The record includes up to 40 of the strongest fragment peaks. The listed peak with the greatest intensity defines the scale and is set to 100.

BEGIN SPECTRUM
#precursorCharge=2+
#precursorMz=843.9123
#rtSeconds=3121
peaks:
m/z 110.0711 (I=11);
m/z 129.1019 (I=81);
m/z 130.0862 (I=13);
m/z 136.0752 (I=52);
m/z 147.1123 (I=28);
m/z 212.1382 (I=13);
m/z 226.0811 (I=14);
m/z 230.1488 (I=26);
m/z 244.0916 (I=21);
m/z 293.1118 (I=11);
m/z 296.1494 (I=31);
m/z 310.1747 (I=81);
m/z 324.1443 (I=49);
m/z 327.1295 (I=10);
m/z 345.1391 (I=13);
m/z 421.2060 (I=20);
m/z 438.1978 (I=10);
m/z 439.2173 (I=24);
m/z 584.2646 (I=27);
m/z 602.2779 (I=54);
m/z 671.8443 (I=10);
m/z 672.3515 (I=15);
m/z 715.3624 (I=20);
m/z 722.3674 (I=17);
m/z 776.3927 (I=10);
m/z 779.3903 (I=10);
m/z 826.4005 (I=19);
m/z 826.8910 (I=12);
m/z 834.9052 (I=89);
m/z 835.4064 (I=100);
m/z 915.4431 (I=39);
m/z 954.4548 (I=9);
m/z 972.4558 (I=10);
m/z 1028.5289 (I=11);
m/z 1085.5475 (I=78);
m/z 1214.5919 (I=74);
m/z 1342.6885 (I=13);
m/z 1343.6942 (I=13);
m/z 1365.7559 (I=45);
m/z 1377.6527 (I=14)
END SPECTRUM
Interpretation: ENTKEGLAELYEYK (prob. 99%)
Chemical formula: C75H115N17O27
Cleavages seen: 12 of 13
Species: Homo sapiens
Neutral mass: 1685.810 Da
Stretches of unproven order: A8-E9
Identified fragments: 129.1019 (y1-18), 130.0862 (y1-17), 136.0752 (imm(Y)), 147.1123 (y1), 212.1382 (int TK-18), 226.0811 (b2-18), 230.1488 (int TK), 244.0916 (b2), 293.1118 (int YE), 310.1747 (y2), 327.1295 (b3-18), 345.1391 (b3), 421.2060 (y3-18), 439.2173 (y3), 584.2646 (b5-18), 602.2779 (b5), 671.8443 (y11(2+)), 672.3515 (y11(2+) iso1), 715.3624 (y5), 722.3674 (y12(2+)), 779.3903 (y13(2+)), 826.4005 (b8-17), 834.9052 (p-18(2+)), 835.4064 (p-17(2+)), 915.4431 (y7), 954.4548 (b9-18), 972.4558 (b9), 1028.5289 (y8), 1085.5475 (b10), 1214.5919 (y10), 1342.6885 (y11), 1343.6942 (y11 iso1), 1377.6527 (b12)

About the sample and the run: This sample is of Homo sapiens origin. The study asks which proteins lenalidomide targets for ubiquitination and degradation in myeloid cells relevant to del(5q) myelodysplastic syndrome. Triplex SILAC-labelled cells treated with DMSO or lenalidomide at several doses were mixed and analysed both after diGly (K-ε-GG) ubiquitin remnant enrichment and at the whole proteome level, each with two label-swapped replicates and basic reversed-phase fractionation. The sample: extract: whole proteome; method: triplex SILAC (light/medium/heavy), basic reversed-phase fractionation, Q Exactive; silac mix: light lenalidomide 1 uM, medium lenalidomide 10 uM, heavy DMSO; fraction: 16. The digesting enzyme was trypsin. Fragmentation method: HCD.